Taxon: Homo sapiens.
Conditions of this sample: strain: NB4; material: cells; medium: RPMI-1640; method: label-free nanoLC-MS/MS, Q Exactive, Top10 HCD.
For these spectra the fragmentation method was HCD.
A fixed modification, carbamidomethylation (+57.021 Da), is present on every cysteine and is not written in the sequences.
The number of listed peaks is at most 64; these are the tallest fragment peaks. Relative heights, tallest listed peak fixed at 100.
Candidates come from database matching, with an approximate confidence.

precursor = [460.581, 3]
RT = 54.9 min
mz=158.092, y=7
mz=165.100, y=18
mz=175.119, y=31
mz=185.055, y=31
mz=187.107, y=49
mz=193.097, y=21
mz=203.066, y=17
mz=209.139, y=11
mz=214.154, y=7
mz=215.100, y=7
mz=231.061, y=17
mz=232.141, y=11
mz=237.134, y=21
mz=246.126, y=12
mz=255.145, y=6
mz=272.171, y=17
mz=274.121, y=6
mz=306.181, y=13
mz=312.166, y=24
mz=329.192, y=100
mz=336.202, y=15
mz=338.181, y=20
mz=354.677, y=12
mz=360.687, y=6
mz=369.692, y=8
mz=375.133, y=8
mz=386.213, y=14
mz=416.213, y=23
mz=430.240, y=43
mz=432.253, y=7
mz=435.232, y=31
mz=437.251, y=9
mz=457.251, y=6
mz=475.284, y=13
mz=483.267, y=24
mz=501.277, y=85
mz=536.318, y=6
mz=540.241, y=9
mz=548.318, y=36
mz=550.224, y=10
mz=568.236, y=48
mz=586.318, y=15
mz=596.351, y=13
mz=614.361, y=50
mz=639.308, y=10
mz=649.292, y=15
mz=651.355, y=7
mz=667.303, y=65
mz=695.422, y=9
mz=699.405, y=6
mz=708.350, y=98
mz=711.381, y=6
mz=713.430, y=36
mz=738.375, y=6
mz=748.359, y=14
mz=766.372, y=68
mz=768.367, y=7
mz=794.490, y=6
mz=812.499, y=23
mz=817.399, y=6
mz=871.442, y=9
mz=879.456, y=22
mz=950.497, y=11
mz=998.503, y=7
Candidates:
  DDTVHVVIATPGR: 99%
Elemental formula: C59H98N18O20; Theoretical neutral mass: 1378.7205 Da; Matched intensity: 64%; Backbone bonds with an ion: 10 of 12; Protein: Probable ATP-dependent RNA helicase DDX6 (DDX6, P26196); Residues: 213-225; Organism: Homo sapiens; Stretches of unproven order: T3-V4
Explained peaks: 158.092 is y1-NH3, 165.100 is y3^2+, 175.119 is y1, 203.066 is a2, 209.139 is internal VH-CO, 231.061 is b2, 232.141 is y2, 237.134 is internal VH, 312.166 is y3-NH3, 329.192 is y3, 336.202 is internal VHV, 338.181 is internal TVH, 430.240 is y4, 437.251 is internal TVHV, 475.284 is y9^2+, 483.267 is y5-H2O, 501.277 is y5, 540.241 is a5, 550.224 is b5-H2O, 568.236 is b5, 596.351 is y6-H2O, 614.361 is y6, 639.308 is a6, 649.292 is b6-H2O, 667.303 is b6, 695.422 is y7-H2O, 713.430 is y7, 738.375 is a7, 748.359 is b7-H2O, 766.372 is b7, 794.490 is y8-H2O, 812.499 is y8, 879.456 is b8, 950.497 is b9